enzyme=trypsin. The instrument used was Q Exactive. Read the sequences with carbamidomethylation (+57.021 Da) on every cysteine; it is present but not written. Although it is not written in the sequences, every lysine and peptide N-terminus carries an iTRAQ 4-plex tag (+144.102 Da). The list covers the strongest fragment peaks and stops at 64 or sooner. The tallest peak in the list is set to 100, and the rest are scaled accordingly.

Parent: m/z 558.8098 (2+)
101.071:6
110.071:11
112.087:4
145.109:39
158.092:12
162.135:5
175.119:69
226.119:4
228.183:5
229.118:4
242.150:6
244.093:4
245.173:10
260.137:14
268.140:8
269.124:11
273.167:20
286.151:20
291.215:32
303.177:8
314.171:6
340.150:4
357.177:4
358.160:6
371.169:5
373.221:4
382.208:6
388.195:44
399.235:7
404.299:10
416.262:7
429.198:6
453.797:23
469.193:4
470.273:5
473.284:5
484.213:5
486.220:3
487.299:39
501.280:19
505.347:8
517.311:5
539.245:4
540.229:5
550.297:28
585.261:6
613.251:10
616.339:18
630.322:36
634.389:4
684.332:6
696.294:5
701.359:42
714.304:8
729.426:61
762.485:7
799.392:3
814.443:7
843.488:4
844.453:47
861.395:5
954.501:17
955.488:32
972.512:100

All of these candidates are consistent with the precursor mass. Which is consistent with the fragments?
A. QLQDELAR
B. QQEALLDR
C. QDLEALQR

(C)
How many b and y ions does each candidate match? 3 for A, 3 for B and 13 for C.

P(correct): 99%
Peak identities:
Q immonium	101.07
R-NH3 immonium	112.09
whole tag	145.11
y1-NH3	158.09
y1	175.12
internal DL	229.12
internal LQ	242.15
a1	245.17
b1	273.17
y2-NH3	286.15
y2	303.18
internal LEA	314.17
internal DLE-H2O	340.15
internal DLE	358.16
b2-NH3	371.17
b2	388.20
y3-NH3	399.24
y3	416.26
internal DLEA	429.20
y4-NH3	470.27
a3	473.28
y4	487.30
b3	501.28
precursor-NH3 2+	550.30
y5	616.34
b4	630.32
b5-NH3	684.33
b5	701.36
y6	729.43
b6	814.44
y7	844.45